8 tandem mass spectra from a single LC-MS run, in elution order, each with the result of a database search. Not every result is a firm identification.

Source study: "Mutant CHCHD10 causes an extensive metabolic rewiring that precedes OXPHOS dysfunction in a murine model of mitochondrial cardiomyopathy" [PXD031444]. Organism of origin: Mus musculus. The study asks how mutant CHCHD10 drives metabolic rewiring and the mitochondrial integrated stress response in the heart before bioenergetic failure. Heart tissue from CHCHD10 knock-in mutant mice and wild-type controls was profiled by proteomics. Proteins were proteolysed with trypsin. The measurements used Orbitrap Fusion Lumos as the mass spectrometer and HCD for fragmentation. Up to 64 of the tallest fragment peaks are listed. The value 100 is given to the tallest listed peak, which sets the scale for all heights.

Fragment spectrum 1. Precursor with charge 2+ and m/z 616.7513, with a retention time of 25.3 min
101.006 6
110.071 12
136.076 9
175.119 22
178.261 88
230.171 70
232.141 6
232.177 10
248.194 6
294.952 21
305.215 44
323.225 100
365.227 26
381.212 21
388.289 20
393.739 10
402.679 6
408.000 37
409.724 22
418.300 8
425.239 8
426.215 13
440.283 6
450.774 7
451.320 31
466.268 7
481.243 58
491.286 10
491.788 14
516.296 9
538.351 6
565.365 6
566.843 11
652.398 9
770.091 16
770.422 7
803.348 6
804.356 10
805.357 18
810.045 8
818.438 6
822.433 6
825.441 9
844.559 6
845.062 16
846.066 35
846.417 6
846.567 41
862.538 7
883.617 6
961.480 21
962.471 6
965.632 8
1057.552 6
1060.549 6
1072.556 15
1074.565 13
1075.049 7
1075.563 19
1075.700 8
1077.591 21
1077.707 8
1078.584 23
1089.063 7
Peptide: no peptide assigned
Observed mass: 1231.488 Da

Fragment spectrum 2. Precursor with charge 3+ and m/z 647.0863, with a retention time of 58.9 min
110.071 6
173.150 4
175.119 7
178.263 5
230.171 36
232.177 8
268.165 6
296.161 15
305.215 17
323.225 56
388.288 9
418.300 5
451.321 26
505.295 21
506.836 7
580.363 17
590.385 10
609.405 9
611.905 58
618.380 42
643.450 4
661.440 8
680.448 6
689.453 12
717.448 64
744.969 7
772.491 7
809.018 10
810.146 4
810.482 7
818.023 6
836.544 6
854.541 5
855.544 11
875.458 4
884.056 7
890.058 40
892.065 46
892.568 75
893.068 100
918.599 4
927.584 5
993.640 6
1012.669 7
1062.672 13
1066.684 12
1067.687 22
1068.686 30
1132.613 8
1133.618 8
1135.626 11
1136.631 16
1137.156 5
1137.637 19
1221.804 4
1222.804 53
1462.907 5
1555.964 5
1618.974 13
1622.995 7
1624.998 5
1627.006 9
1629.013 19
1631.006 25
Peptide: no peptide assigned
Observed mass: 1938.237 Da

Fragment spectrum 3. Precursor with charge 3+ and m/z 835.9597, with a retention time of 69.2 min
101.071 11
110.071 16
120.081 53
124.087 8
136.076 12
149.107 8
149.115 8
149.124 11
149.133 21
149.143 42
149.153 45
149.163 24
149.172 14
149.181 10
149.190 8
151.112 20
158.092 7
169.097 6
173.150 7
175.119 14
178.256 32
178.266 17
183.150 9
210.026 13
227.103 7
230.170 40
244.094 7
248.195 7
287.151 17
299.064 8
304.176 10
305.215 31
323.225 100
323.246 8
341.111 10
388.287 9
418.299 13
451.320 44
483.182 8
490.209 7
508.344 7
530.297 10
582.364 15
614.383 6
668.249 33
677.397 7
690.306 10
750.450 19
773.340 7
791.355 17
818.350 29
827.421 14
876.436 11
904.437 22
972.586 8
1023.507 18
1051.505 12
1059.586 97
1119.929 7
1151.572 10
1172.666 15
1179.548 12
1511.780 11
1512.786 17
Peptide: unknown
Observed mass: 2504.857 Da

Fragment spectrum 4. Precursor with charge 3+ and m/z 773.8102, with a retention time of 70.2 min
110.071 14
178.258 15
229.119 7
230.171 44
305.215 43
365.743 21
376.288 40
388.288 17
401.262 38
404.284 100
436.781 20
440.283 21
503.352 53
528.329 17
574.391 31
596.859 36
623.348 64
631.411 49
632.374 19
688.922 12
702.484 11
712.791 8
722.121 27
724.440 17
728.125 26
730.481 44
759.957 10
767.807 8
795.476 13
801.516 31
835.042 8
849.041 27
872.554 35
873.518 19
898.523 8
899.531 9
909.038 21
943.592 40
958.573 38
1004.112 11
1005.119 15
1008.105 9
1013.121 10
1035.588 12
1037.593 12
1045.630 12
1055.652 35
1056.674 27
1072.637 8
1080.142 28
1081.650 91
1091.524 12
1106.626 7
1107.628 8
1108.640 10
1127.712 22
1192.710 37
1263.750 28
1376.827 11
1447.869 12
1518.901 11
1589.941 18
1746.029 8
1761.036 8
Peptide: unassigned
Observed mass: 2318.409 Da

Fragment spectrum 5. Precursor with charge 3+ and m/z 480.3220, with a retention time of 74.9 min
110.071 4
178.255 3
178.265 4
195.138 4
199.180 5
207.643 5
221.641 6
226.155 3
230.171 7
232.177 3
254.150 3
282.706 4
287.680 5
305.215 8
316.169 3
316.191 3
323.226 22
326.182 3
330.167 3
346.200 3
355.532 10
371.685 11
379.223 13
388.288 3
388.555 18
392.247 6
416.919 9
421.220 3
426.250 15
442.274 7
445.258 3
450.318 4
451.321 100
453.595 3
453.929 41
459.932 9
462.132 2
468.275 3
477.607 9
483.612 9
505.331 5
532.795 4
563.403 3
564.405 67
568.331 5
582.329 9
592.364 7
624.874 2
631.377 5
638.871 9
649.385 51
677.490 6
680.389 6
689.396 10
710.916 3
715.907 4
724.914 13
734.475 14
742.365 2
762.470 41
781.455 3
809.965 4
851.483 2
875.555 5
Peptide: (+304.21)-SLSGLILK(+304.21)
Confidence in the match: 95%
Formula: C54[13C]14H121N11[15N]4O17
Calculated mass: 1437.9416 Da
Precursor mass error: +1.8 ppm
Share of listed intensity explained: 48%
Observed mass: 1437.944 Da
Ion assignments: 451.321 = y1 | 564.405 = y2 | 282.706 = y2++ | 677.490 = y3 | 392.247 = b1 | 505.331 = b2 | 592.364 = b3 | 649.385 = b4 | 762.470 = b5 | 875.555 = b6 | 631.377 = b4-H2O | 734.475 = a5 | 305.215 = intact tag

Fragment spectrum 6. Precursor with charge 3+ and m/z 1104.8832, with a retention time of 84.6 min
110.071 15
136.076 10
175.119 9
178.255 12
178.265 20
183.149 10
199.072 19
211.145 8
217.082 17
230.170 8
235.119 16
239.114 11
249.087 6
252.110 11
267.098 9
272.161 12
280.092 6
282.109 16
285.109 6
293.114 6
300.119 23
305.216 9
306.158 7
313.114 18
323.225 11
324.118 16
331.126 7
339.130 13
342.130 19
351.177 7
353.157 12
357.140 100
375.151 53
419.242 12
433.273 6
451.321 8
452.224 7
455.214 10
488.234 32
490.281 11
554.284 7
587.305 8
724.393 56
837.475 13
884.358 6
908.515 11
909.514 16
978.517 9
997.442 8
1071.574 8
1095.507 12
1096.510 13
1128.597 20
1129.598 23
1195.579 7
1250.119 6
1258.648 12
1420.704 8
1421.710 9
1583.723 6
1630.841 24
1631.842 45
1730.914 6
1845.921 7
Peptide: no reliable match
Observed mass: 3311.628 Da

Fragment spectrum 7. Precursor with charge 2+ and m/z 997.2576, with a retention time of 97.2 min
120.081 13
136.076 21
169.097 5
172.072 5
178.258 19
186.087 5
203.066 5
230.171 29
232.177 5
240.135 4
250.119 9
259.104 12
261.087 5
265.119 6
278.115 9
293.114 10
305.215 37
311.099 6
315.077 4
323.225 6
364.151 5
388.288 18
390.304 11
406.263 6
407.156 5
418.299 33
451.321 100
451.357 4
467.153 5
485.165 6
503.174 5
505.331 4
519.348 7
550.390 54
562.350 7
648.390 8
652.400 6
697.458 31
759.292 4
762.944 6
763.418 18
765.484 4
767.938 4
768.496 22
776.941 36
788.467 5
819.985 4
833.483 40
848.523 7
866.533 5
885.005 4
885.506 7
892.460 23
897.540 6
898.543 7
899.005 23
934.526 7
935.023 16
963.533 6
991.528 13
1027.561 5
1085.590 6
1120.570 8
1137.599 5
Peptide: not identified
Observed mass: 1992.501 Da

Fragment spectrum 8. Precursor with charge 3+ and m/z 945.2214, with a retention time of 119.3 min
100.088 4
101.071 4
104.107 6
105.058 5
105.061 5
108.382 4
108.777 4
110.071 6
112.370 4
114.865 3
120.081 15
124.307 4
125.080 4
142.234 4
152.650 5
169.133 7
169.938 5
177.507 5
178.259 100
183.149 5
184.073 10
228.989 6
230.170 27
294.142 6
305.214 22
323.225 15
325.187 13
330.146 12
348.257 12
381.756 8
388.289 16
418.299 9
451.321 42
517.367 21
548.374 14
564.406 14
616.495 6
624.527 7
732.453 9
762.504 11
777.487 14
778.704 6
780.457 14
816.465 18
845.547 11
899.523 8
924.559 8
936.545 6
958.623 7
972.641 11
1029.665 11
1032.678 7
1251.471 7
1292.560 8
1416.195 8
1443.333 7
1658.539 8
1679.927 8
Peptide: (+304.21)-VIPYFTQTPYSFLPLPTIK(+304.21)
Confidence in the match: 90%
Formula: C127[13C]14H215N23[15N]4O33
Calculated mass: 2832.6327 Da
Precursor mass error: +3.4 ppm
Share of listed intensity explained: 26%
Observed mass: 2832.642 Da
Ion assignments: 451.321 = y1 | 564.406 = y2 | 762.504 = y4 | 381.756 = y4++ | 972.641 = y6 | 517.367 = b2 | 777.487 = b4 | 924.559 = b5 | 101.071 = imm(Q) | 120.081 = imm(F) | 305.214 = intact tag